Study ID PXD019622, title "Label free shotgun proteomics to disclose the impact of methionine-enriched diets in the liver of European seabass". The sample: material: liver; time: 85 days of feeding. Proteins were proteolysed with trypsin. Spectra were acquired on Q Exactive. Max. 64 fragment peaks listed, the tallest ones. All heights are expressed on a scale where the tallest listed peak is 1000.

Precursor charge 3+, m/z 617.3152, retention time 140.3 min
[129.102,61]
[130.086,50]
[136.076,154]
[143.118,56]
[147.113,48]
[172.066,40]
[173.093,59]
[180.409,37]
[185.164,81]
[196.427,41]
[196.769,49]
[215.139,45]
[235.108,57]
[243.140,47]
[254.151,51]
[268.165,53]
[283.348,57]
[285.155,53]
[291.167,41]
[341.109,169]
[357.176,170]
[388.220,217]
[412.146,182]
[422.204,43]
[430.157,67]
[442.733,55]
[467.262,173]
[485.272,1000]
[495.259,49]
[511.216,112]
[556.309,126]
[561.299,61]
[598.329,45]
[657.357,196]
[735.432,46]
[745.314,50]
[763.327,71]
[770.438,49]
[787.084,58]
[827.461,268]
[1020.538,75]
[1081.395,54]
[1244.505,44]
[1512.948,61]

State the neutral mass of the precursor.
The m/z less the proton mass (1.00728), all multiplied by 3, is 1848.924 Da.

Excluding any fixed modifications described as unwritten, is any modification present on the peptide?
Modifications to report: none.

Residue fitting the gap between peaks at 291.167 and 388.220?
It works out to 97.053, which fits proline (P) (residue mass 97.053).

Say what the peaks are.
y1 = 147.113; y3 = 291.167; y4 = 388.220; y5 = 485.272; y5(2+) = 243.140; y6 = 556.309; y7 = 657.357; y8 = 770.438; y9 = 827.461; b4 = 430.157; b7 = 763.327; y1-18 = 129.102; y1-17 = 130.086; y5-18 = 467.262; b3-18 = 341.109; b4-18 = 412.146; b5-18 = 511.216; b7-18 = 745.314; int TA = 173.093; int LT = 215.139; int YA = 235.108; int NAV = 285.155; int YAFL = 495.259; immonium Y = 136.076

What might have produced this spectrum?
1. EDNAVYAFLGLTAPPGSK (confidence 99%)

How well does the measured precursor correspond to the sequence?
Error in ppm: -1.1 (calculated m/z 617.3159).

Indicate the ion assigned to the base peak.
Ion: y5. m/z: 485.272. Corresponds to the last 5 residues (PPGSK), charge 1+.